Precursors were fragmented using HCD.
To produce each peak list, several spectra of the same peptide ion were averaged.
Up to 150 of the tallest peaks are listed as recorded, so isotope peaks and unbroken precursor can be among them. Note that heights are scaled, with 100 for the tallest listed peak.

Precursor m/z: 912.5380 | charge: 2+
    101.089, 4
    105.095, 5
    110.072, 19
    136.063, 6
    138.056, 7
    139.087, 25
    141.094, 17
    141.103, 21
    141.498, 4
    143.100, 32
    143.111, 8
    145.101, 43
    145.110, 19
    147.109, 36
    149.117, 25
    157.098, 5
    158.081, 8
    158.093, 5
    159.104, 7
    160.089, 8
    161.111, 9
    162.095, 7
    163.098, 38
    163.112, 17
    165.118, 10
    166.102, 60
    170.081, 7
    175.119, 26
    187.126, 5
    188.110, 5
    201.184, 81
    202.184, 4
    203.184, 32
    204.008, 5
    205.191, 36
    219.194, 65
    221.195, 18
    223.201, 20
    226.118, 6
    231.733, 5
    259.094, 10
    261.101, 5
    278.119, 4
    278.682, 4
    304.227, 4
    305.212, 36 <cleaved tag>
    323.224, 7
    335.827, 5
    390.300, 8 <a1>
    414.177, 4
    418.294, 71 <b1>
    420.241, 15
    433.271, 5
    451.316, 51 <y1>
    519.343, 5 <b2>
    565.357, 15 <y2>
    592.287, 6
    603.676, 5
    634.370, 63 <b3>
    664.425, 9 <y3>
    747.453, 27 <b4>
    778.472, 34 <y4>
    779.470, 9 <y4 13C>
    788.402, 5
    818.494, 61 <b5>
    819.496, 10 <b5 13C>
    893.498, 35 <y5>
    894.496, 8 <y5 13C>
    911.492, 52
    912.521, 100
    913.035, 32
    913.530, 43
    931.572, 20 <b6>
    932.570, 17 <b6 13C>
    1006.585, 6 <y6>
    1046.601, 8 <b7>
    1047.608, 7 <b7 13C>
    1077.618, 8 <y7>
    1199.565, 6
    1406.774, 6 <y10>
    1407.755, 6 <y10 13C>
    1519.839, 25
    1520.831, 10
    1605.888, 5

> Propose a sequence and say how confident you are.
(itraq8)-LTDLAIN(deam)NVNK(itraq8), 99%